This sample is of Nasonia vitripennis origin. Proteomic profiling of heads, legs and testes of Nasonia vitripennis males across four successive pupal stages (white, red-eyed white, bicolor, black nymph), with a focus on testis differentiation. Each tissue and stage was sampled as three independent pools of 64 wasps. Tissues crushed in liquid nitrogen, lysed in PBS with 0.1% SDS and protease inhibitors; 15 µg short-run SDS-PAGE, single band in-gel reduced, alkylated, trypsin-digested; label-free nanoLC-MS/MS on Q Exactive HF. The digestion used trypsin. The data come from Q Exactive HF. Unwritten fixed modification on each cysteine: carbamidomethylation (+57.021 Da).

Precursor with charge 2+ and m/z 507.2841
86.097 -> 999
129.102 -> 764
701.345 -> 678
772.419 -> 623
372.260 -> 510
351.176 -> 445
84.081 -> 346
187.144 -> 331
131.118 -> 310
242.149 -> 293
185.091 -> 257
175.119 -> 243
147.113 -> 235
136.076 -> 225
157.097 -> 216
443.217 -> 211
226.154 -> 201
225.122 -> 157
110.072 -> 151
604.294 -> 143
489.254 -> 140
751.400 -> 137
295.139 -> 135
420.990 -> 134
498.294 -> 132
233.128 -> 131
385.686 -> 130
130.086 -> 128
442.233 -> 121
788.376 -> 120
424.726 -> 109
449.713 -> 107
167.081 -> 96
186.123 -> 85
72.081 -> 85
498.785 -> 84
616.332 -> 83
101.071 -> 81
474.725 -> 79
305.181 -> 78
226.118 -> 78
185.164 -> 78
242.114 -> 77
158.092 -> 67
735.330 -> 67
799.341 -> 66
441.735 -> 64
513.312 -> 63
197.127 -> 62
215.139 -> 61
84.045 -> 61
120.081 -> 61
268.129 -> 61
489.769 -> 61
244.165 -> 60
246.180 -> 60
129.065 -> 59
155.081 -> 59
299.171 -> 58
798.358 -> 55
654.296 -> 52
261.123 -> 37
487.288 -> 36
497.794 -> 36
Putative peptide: LQGVEDPKK, 99%
Modified residues: none; Elemental formula: C44H76N12O15; Error: -1.6 ppm; Bond coverage: 6 of 8; Protein match: Dynein light intermediate chain (100122511, A0A7M7G874); Species: Nasonia vitripennis; Neutral mass: 1012.554 Da
Peak identities: [(72.081, "immonium V"), (84.045, "immonium E-H2O"), (84.081, "immonium K-NH3"), (86.097, "immonium L/I"), (101.071, "immonium Q"), (129.102, "y1-H2O+"), (130.086, "y1-NH3+"), (147.113, "y1+"), (225.122, "b2-NH3+"), (242.149, "b2+"), (299.171, "b3+"), (372.260, "y3+"), (441.735, "y8-H2O++"), (442.233, "y8-NH3++"), (487.288, "y4+"), (616.332, "y5+"), (772.419, "y7+")]
Further peaks fit a co-eluting peptide: AGPSPPSDASK [z=2] - b2+ 129.065, b3+ 226.118, y3+ 305.181, y6+ 604.294, y7+ 701.345, y8+ 788.376